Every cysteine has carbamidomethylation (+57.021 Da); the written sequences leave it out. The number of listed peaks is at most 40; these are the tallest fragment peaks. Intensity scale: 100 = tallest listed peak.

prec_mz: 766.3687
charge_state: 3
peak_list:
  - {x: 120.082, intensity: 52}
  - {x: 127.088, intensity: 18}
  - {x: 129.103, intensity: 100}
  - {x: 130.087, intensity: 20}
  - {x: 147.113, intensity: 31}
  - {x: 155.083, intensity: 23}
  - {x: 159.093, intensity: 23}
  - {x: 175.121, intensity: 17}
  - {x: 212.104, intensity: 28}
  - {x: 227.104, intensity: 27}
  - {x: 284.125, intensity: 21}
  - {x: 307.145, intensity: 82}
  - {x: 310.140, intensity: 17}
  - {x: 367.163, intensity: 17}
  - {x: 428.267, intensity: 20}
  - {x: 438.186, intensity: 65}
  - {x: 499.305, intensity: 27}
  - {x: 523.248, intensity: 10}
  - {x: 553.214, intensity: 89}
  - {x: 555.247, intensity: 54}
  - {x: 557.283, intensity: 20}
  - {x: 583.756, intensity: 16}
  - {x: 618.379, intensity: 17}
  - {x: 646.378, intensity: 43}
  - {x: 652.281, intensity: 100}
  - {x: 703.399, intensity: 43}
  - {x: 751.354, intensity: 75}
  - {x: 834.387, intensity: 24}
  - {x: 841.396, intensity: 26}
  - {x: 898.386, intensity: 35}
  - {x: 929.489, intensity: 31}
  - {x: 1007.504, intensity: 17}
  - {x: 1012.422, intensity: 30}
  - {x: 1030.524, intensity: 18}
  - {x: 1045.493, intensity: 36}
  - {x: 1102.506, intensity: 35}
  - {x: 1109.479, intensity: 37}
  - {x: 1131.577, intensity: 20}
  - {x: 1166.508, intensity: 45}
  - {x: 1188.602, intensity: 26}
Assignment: KIWAFGPETTGPNM[Oxidation]VVDMCK - almost certain
Modifications: oxidation on M14 | Elemental formula: C101H157N25O30S3 | Error: +6.6 ppm | Intensity explained: 91% | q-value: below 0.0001 | Protein's organism: Arabidopsis thaliana | Observed mass: 2296.084 Da
Interpreted peaks:
y1-18: 129.103
y5: 652.281
y4: 553.214
y2: 307.145
y6: 751.354
y3: 438.186
y9^2+: 555.247
immonium F: 120.082
y10: 1166.508
b6: 703.399
b5: 646.378
y9: 1109.479
y10-64: 1102.506
y7: 898.386
y1: 147.113
b8: 929.489
y8: 1012.422
int(PN): 212.104
b4: 499.305
int(PE): 227.104
b11: 1188.602
y7-64: 834.387
immonium W: 159.093
int(GP): 155.083
int(GPE): 284.125
y1-17: 130.087
b3: 428.267
b10: 1131.577
b10-18^2+: 557.283
int(GP-28): 127.088
b9: 1030.524
a5: 618.379
y10^2+: 583.756
y9-64^2+: 523.248

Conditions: Sample species: Arabidopsis thaliana. Conditions of this sample: strain: Col-0; genotype: wild type; material: seedlings (cotyledons); treatment: lincomycin; time: 6 days after sowing; extract: soluble protein fraction. Digestion was done with trypsin. Measured on Q Exactive.